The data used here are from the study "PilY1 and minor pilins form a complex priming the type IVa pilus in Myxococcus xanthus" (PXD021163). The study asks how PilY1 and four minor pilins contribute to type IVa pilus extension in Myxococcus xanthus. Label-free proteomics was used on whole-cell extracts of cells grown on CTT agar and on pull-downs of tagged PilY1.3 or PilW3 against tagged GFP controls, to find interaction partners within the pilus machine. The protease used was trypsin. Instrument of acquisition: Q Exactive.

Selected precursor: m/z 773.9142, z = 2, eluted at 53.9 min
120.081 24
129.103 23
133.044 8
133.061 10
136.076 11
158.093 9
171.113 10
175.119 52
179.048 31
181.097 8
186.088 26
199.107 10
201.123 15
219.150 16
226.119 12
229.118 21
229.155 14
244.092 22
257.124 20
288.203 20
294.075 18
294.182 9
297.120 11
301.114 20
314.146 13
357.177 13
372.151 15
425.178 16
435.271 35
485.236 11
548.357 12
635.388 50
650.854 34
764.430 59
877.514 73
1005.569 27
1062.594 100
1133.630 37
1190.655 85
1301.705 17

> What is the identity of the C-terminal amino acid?
R, that is, arginine.

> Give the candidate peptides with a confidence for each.
LDQGAGQLESIFLR
Chance of being right: 99%

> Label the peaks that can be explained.
imm(F): 120.081
y1-NH3: 158.093
y1: 175.119
int QG: 186.088
a2: 201.123
b2: 229.118
int DQ: 244.092
int QGA: 257.124
y2: 288.203
int DQG: 301.114
int QGAG: 314.146
b3: 357.177
int DQGA: 372.151
y3: 435.271
b5: 485.236
y4: 548.357
y5: 635.388
y12-H2O 2+: 650.854
y6: 764.430
y7: 877.514
y8: 1005.569
y9: 1062.594
y10: 1133.630
y11: 1190.655

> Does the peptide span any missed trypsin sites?
It has none.

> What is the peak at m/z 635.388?
The peak at m/z 635.388 comes from y5, that is, the last 5 residues (SIFLR), charge 1+.

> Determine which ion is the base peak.
Peak m/z 1062.594 -> y9: the last 9 residues (GQLESIFLR), charge 1+.